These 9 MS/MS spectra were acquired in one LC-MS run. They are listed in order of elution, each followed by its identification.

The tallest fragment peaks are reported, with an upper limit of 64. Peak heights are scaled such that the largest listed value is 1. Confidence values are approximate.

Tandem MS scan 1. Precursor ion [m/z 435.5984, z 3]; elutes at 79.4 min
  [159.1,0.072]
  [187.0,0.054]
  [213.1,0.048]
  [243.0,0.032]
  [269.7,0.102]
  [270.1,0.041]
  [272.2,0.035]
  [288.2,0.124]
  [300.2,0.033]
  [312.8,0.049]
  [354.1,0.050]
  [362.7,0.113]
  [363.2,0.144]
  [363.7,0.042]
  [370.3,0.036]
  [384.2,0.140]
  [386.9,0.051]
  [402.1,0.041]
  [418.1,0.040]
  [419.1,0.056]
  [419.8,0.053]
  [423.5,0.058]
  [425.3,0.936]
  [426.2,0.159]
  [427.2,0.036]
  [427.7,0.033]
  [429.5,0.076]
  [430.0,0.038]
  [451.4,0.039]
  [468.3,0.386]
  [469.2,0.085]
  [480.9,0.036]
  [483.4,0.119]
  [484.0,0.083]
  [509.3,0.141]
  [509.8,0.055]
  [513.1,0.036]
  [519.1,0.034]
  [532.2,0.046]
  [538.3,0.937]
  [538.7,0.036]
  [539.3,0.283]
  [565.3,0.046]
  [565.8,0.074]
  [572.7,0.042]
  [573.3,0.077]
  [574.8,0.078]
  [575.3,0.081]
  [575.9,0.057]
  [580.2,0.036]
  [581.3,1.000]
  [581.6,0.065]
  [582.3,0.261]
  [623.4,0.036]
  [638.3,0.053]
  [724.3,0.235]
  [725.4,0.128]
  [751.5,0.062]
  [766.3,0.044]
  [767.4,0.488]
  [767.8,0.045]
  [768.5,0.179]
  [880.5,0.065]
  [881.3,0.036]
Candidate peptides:
1. [TMTpro]-YLWLHLR: 0.99
Modified residues: a TMTpro tag on the N-terminus
Calculated mass: 1303.7726 Da
Fragment assignments: 159.1 is imm. W, 269.7 is y4 2+, 288.2 is y2, 362.7 is y5 2+, 384.2 is b3 2+, 425.3 is y3, 426.2 is y3 M+1, 468.3 is b1, 469.2 is b1 M+1, 509.3 is b5 2+, 538.3 is y4, 565.8 is b6 2+, 581.3 is b2, 724.3 is y5, 725.4 is y5 M+1, 767.4 is b3, 880.5 is b4, 881.3 is b4 M+1

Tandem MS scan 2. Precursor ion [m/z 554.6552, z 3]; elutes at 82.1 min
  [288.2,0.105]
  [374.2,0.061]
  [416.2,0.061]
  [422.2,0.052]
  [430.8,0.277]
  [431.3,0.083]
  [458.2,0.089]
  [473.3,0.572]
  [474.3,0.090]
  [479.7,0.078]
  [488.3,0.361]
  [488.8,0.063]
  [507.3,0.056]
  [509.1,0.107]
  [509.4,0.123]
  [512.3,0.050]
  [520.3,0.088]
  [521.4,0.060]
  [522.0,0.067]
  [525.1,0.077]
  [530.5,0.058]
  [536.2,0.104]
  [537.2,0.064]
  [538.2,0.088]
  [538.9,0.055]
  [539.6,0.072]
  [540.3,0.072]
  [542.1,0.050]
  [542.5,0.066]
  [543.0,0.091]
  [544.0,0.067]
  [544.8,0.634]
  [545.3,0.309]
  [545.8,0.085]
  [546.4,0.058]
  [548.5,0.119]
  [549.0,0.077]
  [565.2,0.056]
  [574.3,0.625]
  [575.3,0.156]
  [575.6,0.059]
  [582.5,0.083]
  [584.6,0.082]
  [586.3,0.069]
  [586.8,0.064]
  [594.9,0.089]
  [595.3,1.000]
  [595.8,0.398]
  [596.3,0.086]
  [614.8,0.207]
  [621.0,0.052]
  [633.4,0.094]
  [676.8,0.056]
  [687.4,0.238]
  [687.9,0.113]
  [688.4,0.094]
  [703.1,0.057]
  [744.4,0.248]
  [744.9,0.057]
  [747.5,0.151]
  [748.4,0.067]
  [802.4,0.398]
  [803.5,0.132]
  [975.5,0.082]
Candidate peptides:
1. [TMTpro]-SGALNLDITGQLR: 0.99
Modified residues: a TMTpro tag on the N-terminus
Calculated mass: 1660.9433 Da
Fragment assignments: 288.2 is y2, 416.2 is y3, 430.8 is b6 2+, 458.2 is y8 2+, 473.3 is y4, 474.3 is y4 M+1, 488.3 is b7 2+, 520.3 is b3, 544.8 is b8 2+, 574.3 is y5, 575.3 is y5 M+1, 586.3 is b9-H2O 2+, 595.3 is b9 2+, 633.4 is b4, 687.4 is y6, 687.9 is b11 2+, 744.4 is b12 2+, 747.5 is b5, 748.4 is b5 M+1, 802.4 is y7, 803.5 is y7 M+1, 975.5 is b7

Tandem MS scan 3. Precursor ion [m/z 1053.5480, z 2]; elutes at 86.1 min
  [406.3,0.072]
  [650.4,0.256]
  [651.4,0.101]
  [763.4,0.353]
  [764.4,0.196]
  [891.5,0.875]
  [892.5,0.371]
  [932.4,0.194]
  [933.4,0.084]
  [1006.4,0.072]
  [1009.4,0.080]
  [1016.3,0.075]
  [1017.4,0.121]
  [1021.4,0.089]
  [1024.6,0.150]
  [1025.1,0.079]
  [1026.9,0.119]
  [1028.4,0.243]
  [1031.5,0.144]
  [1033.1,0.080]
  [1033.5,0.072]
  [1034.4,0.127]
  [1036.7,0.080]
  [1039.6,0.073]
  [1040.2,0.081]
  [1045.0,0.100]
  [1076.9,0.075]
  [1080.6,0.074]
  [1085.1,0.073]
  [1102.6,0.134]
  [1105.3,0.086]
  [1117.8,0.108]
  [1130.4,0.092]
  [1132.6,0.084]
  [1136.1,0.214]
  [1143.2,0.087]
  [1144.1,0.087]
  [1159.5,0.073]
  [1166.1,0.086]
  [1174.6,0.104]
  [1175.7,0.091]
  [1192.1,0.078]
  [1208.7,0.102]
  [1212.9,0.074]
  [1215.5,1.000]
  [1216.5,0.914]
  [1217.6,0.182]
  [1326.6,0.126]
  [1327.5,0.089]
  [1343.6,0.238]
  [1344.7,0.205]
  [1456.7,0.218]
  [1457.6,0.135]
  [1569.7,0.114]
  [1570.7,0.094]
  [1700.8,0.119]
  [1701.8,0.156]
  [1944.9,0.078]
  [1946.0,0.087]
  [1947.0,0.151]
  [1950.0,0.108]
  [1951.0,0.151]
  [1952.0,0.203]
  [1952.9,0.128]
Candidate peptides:
1. [TMTpro]-TMLLQPGESLGSYSYR: 0.90
Modified residues: a TMTpro tag on the N-terminus
Calculated mass: 2105.0788 Da
Fragment assignments: 406.3 is b1, 650.4 is b3, 651.4 is b3 M+1, 763.4 is b4, 764.4 is b4 M+1, 891.5 is b5, 892.5 is b5 M+1, 932.4 is y8, 933.4 is y8 M+1, 1174.6 is b8, 1175.7 is b8 M+1, 1215.5 is y11, 1216.5 is y11 M+1, 1326.6 is y12-NH3, 1327.5 is y12-NH3 M+1, 1343.6 is y12, 1344.7 is y12 M+1, 1456.7 is y13, 1457.6 is y13 M+1, 1569.7 is y14, 1570.7 is y14 M+1, 1700.8 is y15, 1701.8 is y15 M+1

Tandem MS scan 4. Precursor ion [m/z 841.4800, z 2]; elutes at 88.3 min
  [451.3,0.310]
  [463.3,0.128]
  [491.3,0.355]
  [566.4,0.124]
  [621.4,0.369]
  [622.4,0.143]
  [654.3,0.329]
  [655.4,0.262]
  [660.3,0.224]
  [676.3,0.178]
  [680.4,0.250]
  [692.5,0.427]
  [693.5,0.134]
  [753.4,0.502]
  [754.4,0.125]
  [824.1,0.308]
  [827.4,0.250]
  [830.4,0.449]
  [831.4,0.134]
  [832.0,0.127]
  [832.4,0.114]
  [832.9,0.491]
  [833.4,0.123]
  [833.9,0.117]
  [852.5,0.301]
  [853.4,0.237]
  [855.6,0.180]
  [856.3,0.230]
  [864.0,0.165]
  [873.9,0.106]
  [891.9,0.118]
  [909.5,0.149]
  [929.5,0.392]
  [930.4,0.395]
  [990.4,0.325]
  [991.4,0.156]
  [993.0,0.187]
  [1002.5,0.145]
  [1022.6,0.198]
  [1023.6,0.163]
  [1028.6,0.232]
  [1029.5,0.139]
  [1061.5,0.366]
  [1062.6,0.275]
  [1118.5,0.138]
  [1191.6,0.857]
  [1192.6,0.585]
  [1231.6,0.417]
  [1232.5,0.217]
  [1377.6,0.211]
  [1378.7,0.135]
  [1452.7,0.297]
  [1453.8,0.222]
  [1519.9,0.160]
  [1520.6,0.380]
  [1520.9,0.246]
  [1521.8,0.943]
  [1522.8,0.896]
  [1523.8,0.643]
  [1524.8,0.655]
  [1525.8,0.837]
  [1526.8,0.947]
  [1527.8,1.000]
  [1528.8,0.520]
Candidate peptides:
1. [TMTpro]-GGFNFYAGLK[TMTpro]: 0.90
Modified residues: a TMTpro tag on the N-terminus and a TMTpro tag on K10
Calculated mass: 1680.9485 Da
Fragment assignments: 451.3 is y1, 566.4 is b3, 621.4 is y3, 622.4 is y3 M+1, 680.4 is b4, 692.5 is y4, 693.5 is y4 M+1, 827.4 is b5, 832.9 is precursor-H2O 2+, 855.6 is y5, 990.4 is b6, 991.4 is b6 M+1, 1002.5 is y6, 1061.5 is b7, 1062.6 is b7 M+1, 1118.5 is b8, 1231.6 is b9, 1232.5 is b9 M+1

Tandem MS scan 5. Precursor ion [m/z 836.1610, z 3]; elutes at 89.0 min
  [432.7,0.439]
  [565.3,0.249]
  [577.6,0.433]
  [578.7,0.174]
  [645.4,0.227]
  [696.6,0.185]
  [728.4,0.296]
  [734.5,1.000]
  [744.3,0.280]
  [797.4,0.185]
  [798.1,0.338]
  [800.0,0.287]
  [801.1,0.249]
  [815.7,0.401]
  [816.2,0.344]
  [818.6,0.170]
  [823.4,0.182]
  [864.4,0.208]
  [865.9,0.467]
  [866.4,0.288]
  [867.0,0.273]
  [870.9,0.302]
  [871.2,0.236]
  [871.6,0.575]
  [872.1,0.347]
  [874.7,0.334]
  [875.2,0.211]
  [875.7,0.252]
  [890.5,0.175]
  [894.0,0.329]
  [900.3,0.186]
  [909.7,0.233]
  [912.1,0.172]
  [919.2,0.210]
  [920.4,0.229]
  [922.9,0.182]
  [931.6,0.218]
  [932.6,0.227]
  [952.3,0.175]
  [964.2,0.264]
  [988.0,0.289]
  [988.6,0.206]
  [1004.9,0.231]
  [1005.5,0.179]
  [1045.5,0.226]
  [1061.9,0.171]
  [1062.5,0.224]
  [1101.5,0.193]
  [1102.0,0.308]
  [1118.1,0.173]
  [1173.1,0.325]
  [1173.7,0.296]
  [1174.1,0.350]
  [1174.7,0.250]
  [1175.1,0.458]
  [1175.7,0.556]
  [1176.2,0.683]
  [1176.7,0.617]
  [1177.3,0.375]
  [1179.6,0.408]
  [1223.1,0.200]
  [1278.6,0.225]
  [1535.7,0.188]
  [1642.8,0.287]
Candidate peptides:
1. [TMTpro]-LVQVQVGSLVSLDC[Carbamidomethyl]K[TMTpro]PR: 0.90
Modified residues: a TMTpro tag on the N-terminus, carbamidomethylation on C14 and a TMTpro tag on K15
Calculated mass: 2505.4598 Da
Fragment assignments: 432.7 is y4 2+, 645.4 is b3, 696.6 is y9 2+, 744.3 is b4, 864.4 is y4, 931.6 is y14 2+, 1045.5 is y16 2+, 1118.1 is b15 2+, 1179.6 is y7, 1278.6 is y8, 1535.7 is y11, 1642.8 is b13

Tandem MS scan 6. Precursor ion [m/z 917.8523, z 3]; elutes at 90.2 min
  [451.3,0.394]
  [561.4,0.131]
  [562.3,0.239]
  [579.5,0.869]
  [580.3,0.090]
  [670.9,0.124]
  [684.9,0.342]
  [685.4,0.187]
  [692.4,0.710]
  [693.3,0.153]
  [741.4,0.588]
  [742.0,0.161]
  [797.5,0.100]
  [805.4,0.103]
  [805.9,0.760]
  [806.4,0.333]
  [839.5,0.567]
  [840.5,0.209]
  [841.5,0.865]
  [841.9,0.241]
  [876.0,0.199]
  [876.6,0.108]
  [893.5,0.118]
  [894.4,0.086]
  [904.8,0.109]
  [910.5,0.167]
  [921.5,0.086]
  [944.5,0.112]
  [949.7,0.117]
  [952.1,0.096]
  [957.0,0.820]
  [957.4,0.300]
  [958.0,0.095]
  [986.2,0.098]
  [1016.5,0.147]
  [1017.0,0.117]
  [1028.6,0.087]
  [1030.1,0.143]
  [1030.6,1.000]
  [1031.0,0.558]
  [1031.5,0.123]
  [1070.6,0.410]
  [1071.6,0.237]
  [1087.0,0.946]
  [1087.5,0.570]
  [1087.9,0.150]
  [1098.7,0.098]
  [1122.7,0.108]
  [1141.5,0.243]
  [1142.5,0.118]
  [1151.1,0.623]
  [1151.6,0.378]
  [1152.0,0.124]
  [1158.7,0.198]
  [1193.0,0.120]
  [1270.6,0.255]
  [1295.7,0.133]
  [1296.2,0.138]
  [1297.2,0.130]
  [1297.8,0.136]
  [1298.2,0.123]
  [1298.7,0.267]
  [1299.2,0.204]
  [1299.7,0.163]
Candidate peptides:
1. [TMTpro]-K[TMTpro]C[Carbamidomethyl]SSSPLLEAC[Carbamidomethyl]AFLQK[TMTpro]: 0.99
Modified residues: a TMTpro tag on the N-terminus, a TMTpro tag on K1, carbamidomethylation on C2, carbamidomethylation on C11 and a TMTpro tag on K16
Calculated mass: 2750.5281 Da
Fragment assignments: 451.3 is y1, 561.4 is y2-H2O, 562.3 is y2-NH3, 579.5 is y2, 580.3 is y2 M+1, 684.9 is b7 2+, 692.4 is y3, 693.3 is y3 M+1, 741.4 is b8 2+, 805.9 is b9 2+, 839.5 is y4, 840.5 is y4 M+1, 841.9 is b10 2+, 893.5 is y5-NH3, 894.4 is y5-NH3 M+1, 910.5 is y5, 921.5 is b11 2+, 957.0 is b12 2+, 1030.6 is b13 2+, 1070.6 is y6, 1087.0 is b14 2+, 1141.5 is y7 or b5-NH3, 1151.1 is b15 2+, 1158.7 is b5, 1270.6 is y8

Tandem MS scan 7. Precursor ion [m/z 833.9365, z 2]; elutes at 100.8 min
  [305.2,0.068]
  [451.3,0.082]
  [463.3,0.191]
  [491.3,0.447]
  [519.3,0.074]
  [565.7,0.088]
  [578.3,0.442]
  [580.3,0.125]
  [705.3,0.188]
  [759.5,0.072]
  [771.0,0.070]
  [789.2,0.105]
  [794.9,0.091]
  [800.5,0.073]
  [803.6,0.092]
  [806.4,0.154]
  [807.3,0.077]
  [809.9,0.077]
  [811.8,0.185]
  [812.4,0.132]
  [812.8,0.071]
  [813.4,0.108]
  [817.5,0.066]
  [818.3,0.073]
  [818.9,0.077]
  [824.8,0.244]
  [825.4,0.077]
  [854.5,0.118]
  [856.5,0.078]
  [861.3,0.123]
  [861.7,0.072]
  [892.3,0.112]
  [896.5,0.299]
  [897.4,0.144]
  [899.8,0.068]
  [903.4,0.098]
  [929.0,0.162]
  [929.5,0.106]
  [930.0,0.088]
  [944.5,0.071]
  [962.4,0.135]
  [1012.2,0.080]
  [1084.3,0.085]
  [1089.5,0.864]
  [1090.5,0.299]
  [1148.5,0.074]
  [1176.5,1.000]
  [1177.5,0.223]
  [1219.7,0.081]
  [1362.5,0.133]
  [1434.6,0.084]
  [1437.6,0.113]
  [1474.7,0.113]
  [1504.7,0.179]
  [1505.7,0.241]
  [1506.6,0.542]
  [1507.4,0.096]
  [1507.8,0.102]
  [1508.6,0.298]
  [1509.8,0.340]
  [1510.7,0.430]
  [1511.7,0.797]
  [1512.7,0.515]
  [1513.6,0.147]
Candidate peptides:
1. [TMTpro]-WSPWTWASSVR: 0.99
Modified residues: a TMTpro tag on the N-terminus
Calculated mass: 1665.8588 Da
Fragment assignments: 463.3 is a1, 491.3 is b1, 519.3 is y5, 578.3 is b2, 705.3 is y6, 806.4 is y7, 807.3 is y7 M+1, 824.8 is precursor-H2O 2+, 861.3 is b4, 944.5 is b5-H2O, 962.4 is b5, 1089.5 is y9, 1090.5 is y9 M+1, 1148.5 is b6, 1176.5 is y10, 1177.5 is y10 M+1, 1219.7 is b7, 1474.7 is b10-H2O

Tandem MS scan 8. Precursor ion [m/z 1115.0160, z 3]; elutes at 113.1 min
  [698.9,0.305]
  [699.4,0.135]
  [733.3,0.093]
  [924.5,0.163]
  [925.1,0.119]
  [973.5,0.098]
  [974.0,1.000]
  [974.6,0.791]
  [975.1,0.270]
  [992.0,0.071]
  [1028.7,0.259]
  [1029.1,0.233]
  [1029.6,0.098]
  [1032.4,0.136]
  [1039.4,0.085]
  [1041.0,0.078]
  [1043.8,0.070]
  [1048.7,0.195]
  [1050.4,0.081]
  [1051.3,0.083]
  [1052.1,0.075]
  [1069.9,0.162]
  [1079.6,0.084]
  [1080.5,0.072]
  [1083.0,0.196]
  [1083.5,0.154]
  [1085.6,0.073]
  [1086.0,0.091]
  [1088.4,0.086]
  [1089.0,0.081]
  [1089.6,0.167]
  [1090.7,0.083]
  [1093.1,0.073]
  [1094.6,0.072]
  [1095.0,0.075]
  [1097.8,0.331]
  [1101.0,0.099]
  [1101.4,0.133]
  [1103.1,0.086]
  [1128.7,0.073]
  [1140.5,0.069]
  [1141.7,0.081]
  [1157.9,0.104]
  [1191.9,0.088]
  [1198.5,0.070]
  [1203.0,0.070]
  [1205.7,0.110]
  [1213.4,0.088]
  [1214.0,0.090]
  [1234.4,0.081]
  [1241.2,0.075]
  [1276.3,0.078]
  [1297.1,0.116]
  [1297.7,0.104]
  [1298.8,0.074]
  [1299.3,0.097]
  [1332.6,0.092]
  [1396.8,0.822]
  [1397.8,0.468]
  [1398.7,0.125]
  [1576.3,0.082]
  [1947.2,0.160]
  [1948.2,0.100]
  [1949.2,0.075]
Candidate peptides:
1. [TMTpro]-IK[TMTpro]EILITAGGENVPPIPVETLVK[TMTpro]: 0.90
Modified residues: a TMTpro tag on the N-terminus, a TMTpro tag on K2 and a TMTpro tag on K23
Calculated mass: 3342.0360 Da
Fragment assignments: 698.9 is y10 2+, 924.5 is b12 2+, 974.0 is b13 2+, 1069.9 is y18 2+, 1089.6 is y7, 1090.7 is y7 M+1, 1205.7 is b5, 1396.8 is y10, 1397.8 is y10 M+1, 1947.2 is b13, 1948.2 is b13 M+1

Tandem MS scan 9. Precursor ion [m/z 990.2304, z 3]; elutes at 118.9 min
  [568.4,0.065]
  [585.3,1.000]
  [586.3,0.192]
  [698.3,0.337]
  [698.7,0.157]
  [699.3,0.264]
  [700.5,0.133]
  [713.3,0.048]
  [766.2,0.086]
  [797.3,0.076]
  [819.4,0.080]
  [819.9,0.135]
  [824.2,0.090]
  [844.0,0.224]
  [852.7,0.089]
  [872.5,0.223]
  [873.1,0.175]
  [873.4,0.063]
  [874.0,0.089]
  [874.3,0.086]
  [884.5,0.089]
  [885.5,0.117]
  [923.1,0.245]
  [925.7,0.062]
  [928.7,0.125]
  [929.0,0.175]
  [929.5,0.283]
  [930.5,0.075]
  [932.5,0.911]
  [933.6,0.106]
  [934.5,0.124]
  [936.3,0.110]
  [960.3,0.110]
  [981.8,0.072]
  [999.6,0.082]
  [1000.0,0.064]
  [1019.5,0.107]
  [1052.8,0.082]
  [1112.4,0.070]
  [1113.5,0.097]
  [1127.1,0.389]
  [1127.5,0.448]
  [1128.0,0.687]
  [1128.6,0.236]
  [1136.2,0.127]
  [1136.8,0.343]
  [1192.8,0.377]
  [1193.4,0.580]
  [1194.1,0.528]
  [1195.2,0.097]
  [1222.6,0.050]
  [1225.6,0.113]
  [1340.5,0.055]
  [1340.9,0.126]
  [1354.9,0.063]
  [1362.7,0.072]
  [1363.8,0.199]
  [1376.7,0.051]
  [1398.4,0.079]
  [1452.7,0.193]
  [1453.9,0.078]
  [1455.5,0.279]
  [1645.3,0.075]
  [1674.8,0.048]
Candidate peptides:
1. [TMTpro]-AAVAAMLPPEEFIVLLDSVLPEIAR: 0.90
Modified residues: a TMTpro tag on the N-terminus
Calculated mass: 2967.6680 Da
Fragment assignments: 568.4 is y5-NH3, 585.3 is y5, 586.3 is y5 M+1, 698.3 is y6, 819.4 is b6, 872.5 is b14 2+, 884.5 is y8, 929.5 is b15 2+, 932.5 is b7, 933.6 is b7 M+1, 981.8 is y9-H2O, 999.6 is y9, 1019.5 is y18 2+, 1127.5 is b19-H2O 2+, 1136.2 is b19 2+, 1192.8 is b20 2+, 1225.6 is y11, 1362.7 is b23 2+

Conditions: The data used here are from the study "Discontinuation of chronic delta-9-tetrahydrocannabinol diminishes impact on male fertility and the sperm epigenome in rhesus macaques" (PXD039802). Source species: Macaca mulatta. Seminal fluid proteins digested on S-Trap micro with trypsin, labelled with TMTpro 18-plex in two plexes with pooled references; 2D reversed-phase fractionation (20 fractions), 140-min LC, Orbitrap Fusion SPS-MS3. Sample conditions: run type: fraction series; material: seminal fluid; mixed conditions: pre-THC, moderate THC, heavy THC and post-discontinuation samples plus pooled reference. Proteins were subjected to digestion with trypsin. MS/MS acquired on Orbitrap Fusion. Expect fragment mass errors of up to 0.5 m/z.